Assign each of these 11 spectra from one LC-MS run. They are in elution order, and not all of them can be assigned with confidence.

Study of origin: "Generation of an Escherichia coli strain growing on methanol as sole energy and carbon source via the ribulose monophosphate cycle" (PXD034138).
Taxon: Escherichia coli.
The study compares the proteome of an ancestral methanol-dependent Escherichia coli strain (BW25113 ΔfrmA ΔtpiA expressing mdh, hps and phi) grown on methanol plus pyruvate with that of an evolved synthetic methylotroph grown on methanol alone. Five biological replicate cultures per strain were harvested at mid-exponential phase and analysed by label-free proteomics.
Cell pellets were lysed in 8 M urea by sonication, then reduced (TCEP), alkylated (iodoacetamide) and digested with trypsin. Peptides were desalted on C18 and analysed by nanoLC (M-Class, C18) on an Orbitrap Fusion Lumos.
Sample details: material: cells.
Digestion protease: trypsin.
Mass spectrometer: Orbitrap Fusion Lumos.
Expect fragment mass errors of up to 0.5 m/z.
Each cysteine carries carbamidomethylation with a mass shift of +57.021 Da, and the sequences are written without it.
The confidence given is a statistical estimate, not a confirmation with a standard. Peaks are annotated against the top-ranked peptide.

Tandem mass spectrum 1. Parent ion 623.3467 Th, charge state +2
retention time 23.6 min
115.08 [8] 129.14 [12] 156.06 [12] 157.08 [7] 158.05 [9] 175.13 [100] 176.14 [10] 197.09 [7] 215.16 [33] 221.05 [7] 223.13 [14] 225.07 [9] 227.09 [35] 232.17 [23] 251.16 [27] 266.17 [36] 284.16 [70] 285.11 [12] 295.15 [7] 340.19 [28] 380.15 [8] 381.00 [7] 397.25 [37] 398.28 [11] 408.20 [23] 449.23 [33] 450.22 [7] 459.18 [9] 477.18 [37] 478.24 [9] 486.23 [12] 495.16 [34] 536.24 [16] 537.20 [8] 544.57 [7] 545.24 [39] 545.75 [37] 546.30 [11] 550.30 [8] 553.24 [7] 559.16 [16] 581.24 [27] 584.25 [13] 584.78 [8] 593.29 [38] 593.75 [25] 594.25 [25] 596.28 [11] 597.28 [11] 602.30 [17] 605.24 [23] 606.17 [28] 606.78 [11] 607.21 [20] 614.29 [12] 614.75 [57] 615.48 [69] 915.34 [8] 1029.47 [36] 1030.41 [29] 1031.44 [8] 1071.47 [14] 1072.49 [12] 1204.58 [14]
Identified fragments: no assignments
Assignment: unidentified

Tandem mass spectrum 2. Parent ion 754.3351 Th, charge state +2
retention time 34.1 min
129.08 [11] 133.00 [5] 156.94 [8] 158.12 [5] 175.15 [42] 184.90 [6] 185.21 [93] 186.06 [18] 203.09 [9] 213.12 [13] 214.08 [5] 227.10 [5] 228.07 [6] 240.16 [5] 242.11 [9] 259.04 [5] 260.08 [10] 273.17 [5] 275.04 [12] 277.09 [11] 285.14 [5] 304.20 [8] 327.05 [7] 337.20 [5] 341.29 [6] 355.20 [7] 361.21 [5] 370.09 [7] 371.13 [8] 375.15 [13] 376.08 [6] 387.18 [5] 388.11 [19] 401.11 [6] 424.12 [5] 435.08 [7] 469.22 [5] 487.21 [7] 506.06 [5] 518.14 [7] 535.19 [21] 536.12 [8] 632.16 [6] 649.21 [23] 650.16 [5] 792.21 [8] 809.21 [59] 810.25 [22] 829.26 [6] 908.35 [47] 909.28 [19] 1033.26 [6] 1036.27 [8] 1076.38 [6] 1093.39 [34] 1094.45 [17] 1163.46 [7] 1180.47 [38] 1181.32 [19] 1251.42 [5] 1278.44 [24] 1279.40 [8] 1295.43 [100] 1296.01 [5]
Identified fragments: 1295.43 y11; 185.21 a2; 809.21 y6; 908.35 y7; 175.15 y1; 1180.47 y10; 1093.39 y9; 1278.44 y11-NH3; 649.21 y5; 810.25 y6 isotope; 535.19 y4; 1181.32 y10 isotope; 909.28 y7 isotope; 1094.45 y9 isotope; 213.12 b2; 375.15 y3; 1279.40 y11-NH3 isotope; 792.21 y6-NH3; 304.20 y2; 1036.27 y8; 536.12 y4 isotope; 1163.46 y10-NH3; 518.14 y4-NH3; 632.16 y5-NH3; 1076.38 y9-NH3; 650.16 y5 isotope; 387.18 a4
Assignment: VIN(deam)SGQVCNCAER
Match confidence: 80%
Next best: VINSGQ(deam)VCNCAER, 15%
Too few site-determining ions to place the modification firmly.

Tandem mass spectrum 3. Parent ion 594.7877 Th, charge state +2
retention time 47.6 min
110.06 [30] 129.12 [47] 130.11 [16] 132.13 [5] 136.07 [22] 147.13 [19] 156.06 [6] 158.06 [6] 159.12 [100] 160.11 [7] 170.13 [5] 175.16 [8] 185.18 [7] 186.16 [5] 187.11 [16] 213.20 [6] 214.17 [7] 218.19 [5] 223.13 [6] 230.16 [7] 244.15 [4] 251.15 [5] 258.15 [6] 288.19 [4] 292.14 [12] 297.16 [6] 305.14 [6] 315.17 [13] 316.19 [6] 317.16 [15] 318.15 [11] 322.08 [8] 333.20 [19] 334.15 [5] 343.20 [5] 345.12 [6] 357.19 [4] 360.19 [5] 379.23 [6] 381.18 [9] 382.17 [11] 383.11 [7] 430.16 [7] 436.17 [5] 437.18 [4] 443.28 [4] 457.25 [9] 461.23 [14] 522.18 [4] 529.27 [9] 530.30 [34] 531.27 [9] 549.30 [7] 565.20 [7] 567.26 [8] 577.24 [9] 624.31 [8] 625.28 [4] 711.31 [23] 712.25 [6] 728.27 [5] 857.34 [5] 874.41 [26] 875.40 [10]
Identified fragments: 159.12 imm(W); 129.12 b2; 874.41 y7; 711.31 y6; 136.07 imm(Y); 333.20 y3; 147.13 y1; 461.23 y4; 315.17 b3; 875.40 y7 isotope; 457.25 b8++; 624.31 y5; 565.20 b5; 297.16 b3-H2O; 258.15 y2-H2O; 712.25 y6 isotope; 728.27 b6; 857.34 y7-NH3; 443.28 y4-H2O; 625.28 y5 isotope
Assignment: GAWYSYKGEK
Match confidence: 99%
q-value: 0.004

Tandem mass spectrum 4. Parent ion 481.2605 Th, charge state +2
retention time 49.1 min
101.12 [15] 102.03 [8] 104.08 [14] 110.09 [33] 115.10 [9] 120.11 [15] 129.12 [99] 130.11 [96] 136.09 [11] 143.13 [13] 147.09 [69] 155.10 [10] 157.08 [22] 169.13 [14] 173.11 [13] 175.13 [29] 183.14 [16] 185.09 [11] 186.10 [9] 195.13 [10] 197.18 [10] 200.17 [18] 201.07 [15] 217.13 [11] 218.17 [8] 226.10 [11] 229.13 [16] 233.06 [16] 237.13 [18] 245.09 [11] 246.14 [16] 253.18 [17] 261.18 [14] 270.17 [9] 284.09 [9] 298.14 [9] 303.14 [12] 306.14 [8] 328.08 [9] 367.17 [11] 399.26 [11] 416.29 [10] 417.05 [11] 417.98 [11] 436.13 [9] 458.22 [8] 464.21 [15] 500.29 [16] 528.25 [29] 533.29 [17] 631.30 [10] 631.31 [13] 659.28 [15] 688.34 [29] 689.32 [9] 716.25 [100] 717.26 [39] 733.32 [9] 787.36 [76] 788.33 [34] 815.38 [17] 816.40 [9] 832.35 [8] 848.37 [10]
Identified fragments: 716.25 b6; 129.12 y1-H2O; 147.09 y1; 815.38 b7; 246.14 y2; 229.13 y2-NH3; 659.28 b5; 104.08 imm(M); 303.14 y3; 245.09 b2; 217.13 a2; 848.37 y7; 816.40 b7 isotope
Assignment: LMREQ(deam)GVK
Match confidence: 98%
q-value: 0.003

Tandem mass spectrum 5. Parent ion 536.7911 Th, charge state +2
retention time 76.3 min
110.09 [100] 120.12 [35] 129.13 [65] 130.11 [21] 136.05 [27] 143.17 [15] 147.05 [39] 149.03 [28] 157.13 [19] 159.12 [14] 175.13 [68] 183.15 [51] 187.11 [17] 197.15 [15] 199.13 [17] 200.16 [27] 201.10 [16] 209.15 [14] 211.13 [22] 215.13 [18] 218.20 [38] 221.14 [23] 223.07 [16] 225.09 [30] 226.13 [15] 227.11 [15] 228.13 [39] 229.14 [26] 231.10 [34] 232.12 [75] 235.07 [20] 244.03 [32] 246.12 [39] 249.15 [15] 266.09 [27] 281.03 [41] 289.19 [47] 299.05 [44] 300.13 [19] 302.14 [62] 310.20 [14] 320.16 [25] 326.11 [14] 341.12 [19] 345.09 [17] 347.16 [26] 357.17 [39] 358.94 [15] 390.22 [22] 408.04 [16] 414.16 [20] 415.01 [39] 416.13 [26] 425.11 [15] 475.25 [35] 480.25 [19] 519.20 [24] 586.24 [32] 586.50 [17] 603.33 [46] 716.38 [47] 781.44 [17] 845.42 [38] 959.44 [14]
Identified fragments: 232.12 y2; 175.13 y1; 302.14 y5++; 716.38 y6; 603.33 y5; 228.13 b2; 357.17 b3; 845.42 y7; 475.25 y4; 200.16 a2; 347.16 y3; 211.13 b2-NH3; 157.13 y1-H2O; 480.25 y8++; 215.13 y2-NH3; 358.94 y6++; 959.44 y8
Assignment: LNELQKDGR
Match confidence: 99%
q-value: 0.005

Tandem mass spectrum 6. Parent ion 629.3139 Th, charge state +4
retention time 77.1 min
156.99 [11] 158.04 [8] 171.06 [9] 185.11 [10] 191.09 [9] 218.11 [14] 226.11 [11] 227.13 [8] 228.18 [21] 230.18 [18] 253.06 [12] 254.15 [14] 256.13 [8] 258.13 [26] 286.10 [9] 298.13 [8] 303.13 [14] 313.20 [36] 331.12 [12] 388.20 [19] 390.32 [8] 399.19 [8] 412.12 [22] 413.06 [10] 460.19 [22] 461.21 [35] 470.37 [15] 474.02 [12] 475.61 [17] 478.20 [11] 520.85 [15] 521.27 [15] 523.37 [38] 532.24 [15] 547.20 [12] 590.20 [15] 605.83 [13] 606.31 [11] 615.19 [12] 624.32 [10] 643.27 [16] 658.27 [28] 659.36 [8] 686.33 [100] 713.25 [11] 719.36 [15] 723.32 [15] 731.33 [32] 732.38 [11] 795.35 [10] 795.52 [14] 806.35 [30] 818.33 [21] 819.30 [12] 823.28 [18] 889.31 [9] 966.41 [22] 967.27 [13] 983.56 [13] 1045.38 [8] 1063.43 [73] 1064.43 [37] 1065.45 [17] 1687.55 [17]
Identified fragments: 686.33 b5; 1063.43 y9; 1064.43 y9 isotope; 313.20 b2; 461.21 y4; 806.35 y7; 412.12 b6++; 966.41 y8; 460.19 b3; 823.28 b6; 590.20 y5; 532.24 y9++; 520.85 b8++; 719.36 y6; 303.13 y2; 605.83 b10++; 967.27 y8 isotope; 795.35 a6; 286.10 y2-NH3; 1045.38 y9-H2O
Assignment: (carb)-IRFPEHCGIGIKPCSEEGTKR
Match confidence: 90%
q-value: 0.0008

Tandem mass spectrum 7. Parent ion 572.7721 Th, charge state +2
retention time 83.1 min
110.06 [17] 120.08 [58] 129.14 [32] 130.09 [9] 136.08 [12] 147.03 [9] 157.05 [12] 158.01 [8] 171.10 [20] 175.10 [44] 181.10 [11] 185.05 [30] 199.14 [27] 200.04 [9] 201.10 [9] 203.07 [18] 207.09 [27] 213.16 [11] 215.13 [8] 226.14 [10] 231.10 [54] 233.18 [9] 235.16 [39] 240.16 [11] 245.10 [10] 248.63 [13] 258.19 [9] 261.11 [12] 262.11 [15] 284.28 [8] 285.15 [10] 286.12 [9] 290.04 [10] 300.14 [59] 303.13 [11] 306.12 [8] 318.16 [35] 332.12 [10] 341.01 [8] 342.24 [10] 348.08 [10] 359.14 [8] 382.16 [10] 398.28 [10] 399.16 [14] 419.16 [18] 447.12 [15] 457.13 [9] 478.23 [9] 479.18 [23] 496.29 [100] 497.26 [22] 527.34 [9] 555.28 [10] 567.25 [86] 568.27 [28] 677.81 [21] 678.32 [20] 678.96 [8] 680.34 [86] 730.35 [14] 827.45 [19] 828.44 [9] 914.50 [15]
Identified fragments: 496.29 y4; 567.25 y5; 680.34 y6; 300.14 b3-H2O; 120.08 imm(F); 231.10 b2; 175.10 y1; 318.16 b3; 568.27 y5 isotope; 479.18 y4-NH3; 497.26 y4 isotope; 827.45 y7; 203.07 a2; 110.06 imm(H); 914.50 y8; 262.11 y2; 447.12 b4-H2O; 399.16 y3; 245.10 y2-NH3; 382.16 y3-NH3; 290.04 a3; 828.44 y7 isotope; 478.23 y4-H2O; 284.28 y5++
Assignment: DDSFLAPHSR
Match confidence: 99%
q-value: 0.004

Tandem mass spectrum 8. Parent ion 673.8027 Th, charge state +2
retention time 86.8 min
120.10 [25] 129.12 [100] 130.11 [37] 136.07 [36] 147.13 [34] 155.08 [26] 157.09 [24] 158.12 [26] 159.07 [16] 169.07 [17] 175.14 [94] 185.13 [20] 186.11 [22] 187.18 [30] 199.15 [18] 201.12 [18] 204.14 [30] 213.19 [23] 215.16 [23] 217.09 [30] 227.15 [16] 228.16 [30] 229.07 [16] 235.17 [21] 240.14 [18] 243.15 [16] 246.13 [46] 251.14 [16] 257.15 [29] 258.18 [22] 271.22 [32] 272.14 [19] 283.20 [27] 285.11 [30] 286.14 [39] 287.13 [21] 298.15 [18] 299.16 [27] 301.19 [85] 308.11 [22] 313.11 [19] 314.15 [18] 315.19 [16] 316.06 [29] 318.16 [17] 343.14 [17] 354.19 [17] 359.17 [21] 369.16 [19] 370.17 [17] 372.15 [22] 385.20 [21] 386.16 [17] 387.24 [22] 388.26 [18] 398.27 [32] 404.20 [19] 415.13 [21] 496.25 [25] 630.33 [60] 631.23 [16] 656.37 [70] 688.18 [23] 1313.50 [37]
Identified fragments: 129.12 y1-H2O; 301.19 y3; 246.13 b2; 147.13 y1; 398.27 y4-NH3; 228.16 b2-H2O; 204.14 y2; 283.20 y3-H2O; 120.10 imm(F); 496.25 b4; 186.11 y2-H2O; 415.13 y4; 359.17 b3
Assignment: (carb)-AMLHFCENPGK
Match confidence: 65%

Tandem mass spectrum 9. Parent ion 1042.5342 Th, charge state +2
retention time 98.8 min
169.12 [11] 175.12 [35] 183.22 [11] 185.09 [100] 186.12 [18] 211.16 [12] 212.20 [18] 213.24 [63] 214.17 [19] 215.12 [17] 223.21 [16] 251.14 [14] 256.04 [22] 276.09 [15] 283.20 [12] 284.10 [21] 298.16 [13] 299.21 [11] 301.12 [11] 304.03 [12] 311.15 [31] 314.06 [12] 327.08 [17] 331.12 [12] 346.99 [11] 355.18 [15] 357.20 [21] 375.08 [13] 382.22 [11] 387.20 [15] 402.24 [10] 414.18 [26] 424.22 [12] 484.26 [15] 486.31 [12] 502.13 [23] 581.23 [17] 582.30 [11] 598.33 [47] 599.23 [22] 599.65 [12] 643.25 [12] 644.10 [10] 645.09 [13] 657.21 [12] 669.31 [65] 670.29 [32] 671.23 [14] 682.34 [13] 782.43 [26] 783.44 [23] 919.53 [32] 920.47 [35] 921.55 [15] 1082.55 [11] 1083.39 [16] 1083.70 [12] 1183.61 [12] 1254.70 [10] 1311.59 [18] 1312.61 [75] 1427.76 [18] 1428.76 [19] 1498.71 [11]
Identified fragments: 185.09 a2; 669.31 y6; 213.24 b2; 598.33 y5; 175.12 y1; 919.53 y8; 670.29 y6 isotope; 782.43 y7; 599.23 y5 isotope; 1311.59 y12; 581.23 y5-NH3; 387.20 y3; 484.26 y4-NH3; 1183.61 y10; 1082.55 y9; 1254.70 y11
Assignment: IVVDCAN(deam)GATYHIAPNVLR
Match confidence: 95%

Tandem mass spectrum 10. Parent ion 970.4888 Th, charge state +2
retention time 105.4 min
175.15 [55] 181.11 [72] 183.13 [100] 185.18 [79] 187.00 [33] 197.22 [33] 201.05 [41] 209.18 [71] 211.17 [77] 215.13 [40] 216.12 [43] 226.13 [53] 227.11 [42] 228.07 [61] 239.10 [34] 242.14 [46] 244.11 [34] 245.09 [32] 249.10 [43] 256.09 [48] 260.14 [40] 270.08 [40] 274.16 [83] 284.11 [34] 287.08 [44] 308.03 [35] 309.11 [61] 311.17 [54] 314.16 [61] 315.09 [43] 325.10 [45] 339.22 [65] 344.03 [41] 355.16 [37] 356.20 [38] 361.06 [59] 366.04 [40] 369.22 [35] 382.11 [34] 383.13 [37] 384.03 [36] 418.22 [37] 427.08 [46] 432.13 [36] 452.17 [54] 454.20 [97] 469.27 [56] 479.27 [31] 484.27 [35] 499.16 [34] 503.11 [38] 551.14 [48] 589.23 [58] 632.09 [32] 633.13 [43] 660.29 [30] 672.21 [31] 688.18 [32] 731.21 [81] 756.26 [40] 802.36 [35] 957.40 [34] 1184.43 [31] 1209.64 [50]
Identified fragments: 731.21 b6; 452.17 b3; 1209.64 y12; 242.14 y2-H2O; 260.14 y2; 756.26 y7; 418.22 y4; 1184.43 b11; 660.29 b5
Assignment: (carb)-TFCAHAPGAVEPLQSAIK
Match confidence: 30%

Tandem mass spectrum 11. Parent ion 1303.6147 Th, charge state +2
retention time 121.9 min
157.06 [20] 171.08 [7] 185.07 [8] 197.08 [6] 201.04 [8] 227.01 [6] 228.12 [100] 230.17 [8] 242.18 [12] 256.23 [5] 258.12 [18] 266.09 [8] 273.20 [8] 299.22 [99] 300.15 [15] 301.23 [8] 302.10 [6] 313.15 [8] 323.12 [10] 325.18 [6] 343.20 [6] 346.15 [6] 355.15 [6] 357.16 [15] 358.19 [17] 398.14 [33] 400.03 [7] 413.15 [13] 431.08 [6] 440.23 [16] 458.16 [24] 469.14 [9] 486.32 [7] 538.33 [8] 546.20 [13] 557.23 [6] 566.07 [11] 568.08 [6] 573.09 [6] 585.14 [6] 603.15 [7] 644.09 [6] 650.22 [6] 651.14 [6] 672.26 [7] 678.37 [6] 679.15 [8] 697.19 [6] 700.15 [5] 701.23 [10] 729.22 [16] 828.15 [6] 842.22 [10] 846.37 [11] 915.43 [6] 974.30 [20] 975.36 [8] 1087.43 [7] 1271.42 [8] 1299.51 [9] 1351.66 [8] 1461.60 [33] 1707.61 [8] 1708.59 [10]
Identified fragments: 228.12 b2; 299.22 b3; 398.14 b4; 157.06 b1; 974.30 y10; 546.20 y4; 846.37 y8; 1708.59 y16 isotope; 469.14 b5; 975.36 y10 isotope; 1707.61 y16; 1351.66 y13; 1087.43 y11; 603.15 y5
Assignment: (carb)-IAAVAEDGEPCVTYIGADGAGHYVK
Match confidence: 90%
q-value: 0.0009